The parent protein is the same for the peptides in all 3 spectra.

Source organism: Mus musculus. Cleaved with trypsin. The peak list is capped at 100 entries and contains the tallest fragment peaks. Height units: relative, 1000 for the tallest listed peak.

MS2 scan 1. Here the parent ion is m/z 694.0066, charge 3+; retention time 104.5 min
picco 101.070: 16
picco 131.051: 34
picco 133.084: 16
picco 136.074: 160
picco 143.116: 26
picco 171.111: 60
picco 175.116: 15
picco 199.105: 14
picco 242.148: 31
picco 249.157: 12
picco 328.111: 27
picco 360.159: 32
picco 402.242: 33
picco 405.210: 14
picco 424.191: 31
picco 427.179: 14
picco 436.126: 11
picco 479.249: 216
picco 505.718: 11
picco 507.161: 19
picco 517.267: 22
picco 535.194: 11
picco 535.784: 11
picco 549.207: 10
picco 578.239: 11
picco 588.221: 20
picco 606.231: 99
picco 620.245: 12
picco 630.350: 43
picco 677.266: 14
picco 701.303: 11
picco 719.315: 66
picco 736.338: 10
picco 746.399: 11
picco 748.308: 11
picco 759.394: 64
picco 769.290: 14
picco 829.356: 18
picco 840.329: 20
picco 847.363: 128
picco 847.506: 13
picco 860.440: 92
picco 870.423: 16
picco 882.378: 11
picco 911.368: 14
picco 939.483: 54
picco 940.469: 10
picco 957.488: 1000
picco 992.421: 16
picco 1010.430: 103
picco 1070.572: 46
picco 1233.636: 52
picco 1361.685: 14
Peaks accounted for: 101.07 [imm Q]; 136.07 [imm Y]; 143.12 [a2+]; 171.11 [b2+]; 175.12 [y1+]; 199.11 [internal-PT]; 242.15 [b3+]; 402.24 [y3+]; 405.21 [internal-IQY]; 479.25 [y8++]; 517.27 [y4+]; 535.19 [b6+]; 535.78 [y9++]; 578.24 [a7+]; 588.22 [b7-H2O+]; 606.23 [b7+]; 630.35 [y5+]; 701.30 [b8-H2O+]; 719.32 [b8+]; 759.39 [y6+]; 829.36 [b9-H2O+]; 847.36 [b9+]; 860.44 [y7+]; 939.48 [y8-H2O+]; 940.47 [y8-NH3+]; 957.49 [y8+]; 992.42 [b10-H2O+]; 1010.43 [b10+]; 1070.57 [y9+]; 1233.64 [y10+]; 1361.69 [y11+]
Potential peptides:
* VAASC(mmts)GAIQYIPTELDQVR | confident

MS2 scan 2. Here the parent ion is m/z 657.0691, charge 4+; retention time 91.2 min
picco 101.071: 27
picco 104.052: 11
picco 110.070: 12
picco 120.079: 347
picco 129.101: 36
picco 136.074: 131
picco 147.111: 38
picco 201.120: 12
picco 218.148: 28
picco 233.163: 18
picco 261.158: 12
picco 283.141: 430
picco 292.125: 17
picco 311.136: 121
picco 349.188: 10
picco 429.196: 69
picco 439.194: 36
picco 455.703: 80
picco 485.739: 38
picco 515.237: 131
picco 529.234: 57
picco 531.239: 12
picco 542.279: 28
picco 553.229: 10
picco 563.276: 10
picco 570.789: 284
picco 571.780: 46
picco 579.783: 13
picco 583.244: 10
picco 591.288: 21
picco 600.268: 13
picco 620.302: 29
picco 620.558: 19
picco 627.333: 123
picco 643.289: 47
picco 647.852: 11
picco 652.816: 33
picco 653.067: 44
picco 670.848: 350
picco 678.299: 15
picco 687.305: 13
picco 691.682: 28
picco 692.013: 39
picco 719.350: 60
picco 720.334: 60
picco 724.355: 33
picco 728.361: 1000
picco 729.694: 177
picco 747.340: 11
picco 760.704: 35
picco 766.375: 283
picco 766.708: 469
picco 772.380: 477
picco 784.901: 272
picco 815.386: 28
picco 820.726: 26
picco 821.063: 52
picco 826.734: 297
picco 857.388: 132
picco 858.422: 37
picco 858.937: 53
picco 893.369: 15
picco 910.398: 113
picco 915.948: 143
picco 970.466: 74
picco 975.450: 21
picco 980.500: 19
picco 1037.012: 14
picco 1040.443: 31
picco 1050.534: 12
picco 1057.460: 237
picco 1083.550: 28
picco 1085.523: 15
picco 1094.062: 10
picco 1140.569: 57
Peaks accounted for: 101.07 [imm Q]; 104.05 [imm M]; 110.07 [imm H]; 120.08 [imm F]; 129.10 [y1-H2O+]; 136.07 [imm Y]; 147.11 [y1+]; 201.12 [y2-NH3+]; 218.15 [y2+]; 233.16 [internal-FI-CO]; 261.16 [internal-FI]; 283.14 [a2+]; 292.13 [internal-YQ]; 311.14 [b2+]; 349.19 [y3+]; 429.20 [y7++]; 439.19 [b3+]; 455.70 [b7++]; 485.74 [y8++]; 529.23 [b8++]; 542.28 [y9++]; 553.23 [b4+]; 570.79 [y10++]; 591.29 [y5+]; 620.30 [y21++++]; 620.56 [y21++++ iso1]; 627.33 [y11++]; 643.29 [b10++]; 652.82 [prec-NH3++++]; 653.07 [prec-NH3++++ iso1]; 670.85 [y12++]; 678.30 [b11-NH3++]; 691.68 [y18+++]; 692.01 [y18+++ iso1]; 719.35 [y13-H2O++]; 720.33 [y6+]; 728.36 [y13++]; 729.69 [y19+++]; 772.38 [y20+++]; 784.90 [y14++]; 826.73 [y21+++]; 857.39 [y7+]; 893.37 [b7-NH3+]; 910.40 [b7+]; 915.95 [y16++]; 970.47 [y8+]; 1037.01 [y18++]; 1040.44 [b8-NH3+]; 1057.46 [b8+]; 1083.55 [y9+]; 1085.52 [y19-NH3++]; 1140.57 [y10+]
Potential peptides:
* FYQNNKDFIDSLGLLHEQNMAK | confident

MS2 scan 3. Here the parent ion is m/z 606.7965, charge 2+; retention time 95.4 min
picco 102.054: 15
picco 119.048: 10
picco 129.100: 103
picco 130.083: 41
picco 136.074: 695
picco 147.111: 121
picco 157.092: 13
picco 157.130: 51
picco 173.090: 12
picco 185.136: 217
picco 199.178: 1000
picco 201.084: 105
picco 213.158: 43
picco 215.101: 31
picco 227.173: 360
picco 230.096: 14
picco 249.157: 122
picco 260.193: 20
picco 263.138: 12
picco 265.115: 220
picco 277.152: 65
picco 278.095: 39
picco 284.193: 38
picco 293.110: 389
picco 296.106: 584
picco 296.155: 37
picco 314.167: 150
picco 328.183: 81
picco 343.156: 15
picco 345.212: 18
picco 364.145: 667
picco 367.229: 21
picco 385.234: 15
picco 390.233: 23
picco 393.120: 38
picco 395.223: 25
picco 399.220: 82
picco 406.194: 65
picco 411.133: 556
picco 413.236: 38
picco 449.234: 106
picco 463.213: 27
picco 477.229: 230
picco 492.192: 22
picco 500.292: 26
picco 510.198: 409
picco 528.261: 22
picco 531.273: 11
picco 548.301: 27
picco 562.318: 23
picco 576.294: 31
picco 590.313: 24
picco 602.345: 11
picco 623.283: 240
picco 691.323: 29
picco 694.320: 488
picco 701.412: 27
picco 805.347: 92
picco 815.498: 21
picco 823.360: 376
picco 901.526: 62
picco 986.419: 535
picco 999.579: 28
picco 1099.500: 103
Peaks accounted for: 102.05 [imm E]; 129.10 [y1-H2O+]; 130.08 [y1-NH3+]; 136.07 [imm Y]; 147.11 [y1+]; 173.09 [internal-EA-CO]; 199.18 [a2+]; 201.08 [internal-EA]; 213.16 [internal-LV]; 215.10 [internal-VD]; 227.17 [b2+]; 249.16 [internal-LY-CO]; 265.12 [internal-YE-CO]; 277.15 [internal-LY]; 278.10 [y2-H2O+]; 284.19 [internal-ALV]; 293.11 [internal-YE]; 296.11 [y2+]; 296.16 [internal-EAL-H2O]; 314.17 [internal-EAL]; 328.18 [internal-LVD]; 364.15 [internal-YEA]; 390.23 [b3+]; 393.12 [y3-H2O+]; 399.22 [internal-ALVD]; 406.19 [internal-LYE]; 411.13 [y3+]; 413.24 [internal-EALV]; 477.23 [internal-LYEA]; 492.19 [y4-H2O+]; 510.20 [y4+]; 562.32 [a5+]; 590.31 [b5+]; 623.28 [y5+]; 694.32 [y6+]; 805.35 [y7-H2O+]; 823.36 [y7+]; 986.42 [y8+]; 1099.50 [y9+]
Potential peptides:
* LLYEALVDC(mmts)K | confident

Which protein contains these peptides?
Eukaryotic translation initiation factor 3 subunit M (Eif3m, Q99JX4).

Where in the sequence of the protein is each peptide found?
VAASCGAIQYIPTELDQVR (130-148), LLYEALVDCK (167-176), FYQNNKDFIDSLGLLHEQNMAK (255-276).

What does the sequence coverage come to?
51 of 374 residues covered (14%).